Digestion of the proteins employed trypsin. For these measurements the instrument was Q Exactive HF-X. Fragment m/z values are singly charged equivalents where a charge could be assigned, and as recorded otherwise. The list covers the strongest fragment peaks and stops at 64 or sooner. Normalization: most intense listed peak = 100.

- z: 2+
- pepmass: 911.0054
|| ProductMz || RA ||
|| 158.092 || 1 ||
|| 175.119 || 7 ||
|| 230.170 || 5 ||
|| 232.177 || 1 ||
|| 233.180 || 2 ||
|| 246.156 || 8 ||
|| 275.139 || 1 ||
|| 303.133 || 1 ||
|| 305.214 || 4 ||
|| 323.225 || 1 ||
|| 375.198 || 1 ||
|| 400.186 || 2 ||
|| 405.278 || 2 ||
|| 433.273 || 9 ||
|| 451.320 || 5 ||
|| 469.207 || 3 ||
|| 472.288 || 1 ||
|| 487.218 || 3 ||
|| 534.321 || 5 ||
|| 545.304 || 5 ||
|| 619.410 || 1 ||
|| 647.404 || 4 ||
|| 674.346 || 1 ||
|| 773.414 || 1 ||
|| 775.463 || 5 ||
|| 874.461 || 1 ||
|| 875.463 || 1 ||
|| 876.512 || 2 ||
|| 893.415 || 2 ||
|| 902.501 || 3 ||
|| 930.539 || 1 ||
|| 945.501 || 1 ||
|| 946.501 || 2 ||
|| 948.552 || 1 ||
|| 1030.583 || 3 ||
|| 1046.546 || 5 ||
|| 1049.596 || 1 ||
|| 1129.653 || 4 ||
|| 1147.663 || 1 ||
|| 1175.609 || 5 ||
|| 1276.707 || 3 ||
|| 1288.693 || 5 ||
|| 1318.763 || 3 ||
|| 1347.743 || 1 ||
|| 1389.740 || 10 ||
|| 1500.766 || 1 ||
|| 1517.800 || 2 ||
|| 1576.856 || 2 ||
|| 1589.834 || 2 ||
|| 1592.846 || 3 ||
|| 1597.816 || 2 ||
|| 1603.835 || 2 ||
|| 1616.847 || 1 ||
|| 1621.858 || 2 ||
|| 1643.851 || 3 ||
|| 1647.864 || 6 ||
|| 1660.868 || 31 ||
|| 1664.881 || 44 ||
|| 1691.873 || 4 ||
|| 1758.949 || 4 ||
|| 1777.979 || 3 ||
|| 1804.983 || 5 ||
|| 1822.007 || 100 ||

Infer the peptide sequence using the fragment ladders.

The precursor, m/z 911.0054 with charge state 2+, has neutral mass 1819.996 Da.

y fragments, read from the C-terminus, starting with one water and one proton (19.018):
y1 175.119: +156.101 = R
y2 246.156: +71.037 = A
y3 375.198: +129.042 = E
y5 545.304: +170.106 = a mass that would fit A + V, or G + L/I
y6 674.346: +129.042 = E
y7 773.414: +99.068 = V
y8 874.461: +101.047 = T
y9 945.501: +71.040 = A
y10 1046.546: +101.045 = T
Last y ion to whole peptide (MH+): 774.46 = an unassigned stretch

Here is the b series, read from the N-terminus and starting from a proton (1.007):
b1 433.273: +432.266 = Q with the terminal +304.21
b2 534.321: +101.048 = T
b3 647.404: +113.083 = L/I
b4 775.463: +128.059 = Q
b5 876.512: +101.049 = T
b? 1147.663: +271.151 = an unassigned stretch
b? 1276.707: +129.044 = E
b? 1347.743: +71.036 = A

Given the precursor mass, the b ion at 1347.743 and the y ion at 375.198 break bonds that are 99.07 apart: V

The peptide assignment is (tmtpro)-QTLQTATVEAVEAR, for which the calculated mass is 1819.996 Da. Note that the steps do not separate L from I.

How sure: firm
Interpreted peaks: 158.092 y1-NH3; 175.119 y1; 246.156 y2; 305.214 intact tag; 375.198 y3; 405.278 a1; 433.273 b1; 534.321 b2; 545.304 y5; 619.410 a3; 647.404 b3; 674.346 y6; 773.414 y7; 775.463 b4; 874.461 y8; 875.463 y8 M+1; 876.512 b5; 945.501 y9; 1030.583 b7-H2O; 1046.546 y10; 1129.653 b8-H2O; 1147.663 b8; 1276.707 b9; 1347.743 b10